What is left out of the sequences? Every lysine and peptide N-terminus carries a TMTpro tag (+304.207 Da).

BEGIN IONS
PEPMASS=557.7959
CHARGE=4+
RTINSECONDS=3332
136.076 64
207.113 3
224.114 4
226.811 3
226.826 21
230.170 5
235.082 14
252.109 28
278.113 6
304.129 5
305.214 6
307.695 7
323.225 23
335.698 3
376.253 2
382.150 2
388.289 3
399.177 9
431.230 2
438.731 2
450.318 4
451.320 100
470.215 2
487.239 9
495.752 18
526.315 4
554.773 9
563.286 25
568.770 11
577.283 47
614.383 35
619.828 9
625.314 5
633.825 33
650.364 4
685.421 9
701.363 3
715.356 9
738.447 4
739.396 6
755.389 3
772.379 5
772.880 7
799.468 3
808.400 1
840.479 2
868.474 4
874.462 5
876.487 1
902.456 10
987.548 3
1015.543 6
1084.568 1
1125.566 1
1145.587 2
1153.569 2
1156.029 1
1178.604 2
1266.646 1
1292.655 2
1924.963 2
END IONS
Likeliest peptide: NHFASEYIYNAYK
How sure: confident, 99%
Molecular formula: C92[13C]14H152N20[15N]4O28 | Precursor error: -0.6 ppm | Intensity explained: 61% | Cleavages seen: 8 of 12 | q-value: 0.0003
Ion assignments: immonium Y at 136.076, internal YN at 278.113, cleaved tag at 305.214, y2++ at 307.695, b5++ at 431.230, y1 at 451.320, b6-NH3++ at 487.239, b6++ at 495.752, b7-NH3++ at 568.770, b7++ at 577.283, y2 at 614.383, b8-NH3++ at 625.314, b8++ at 633.825, y3 at 685.421, b9++ at 715.356, b10++ at 772.379, b10++ M+1 at 772.880, y4 at 799.468, a7 at 1125.566, b7 at 1153.569, b8 at 1266.646

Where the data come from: Protease for the digest: trypsin. The instrument in this experiment was Orbitrap Fusion Lumos.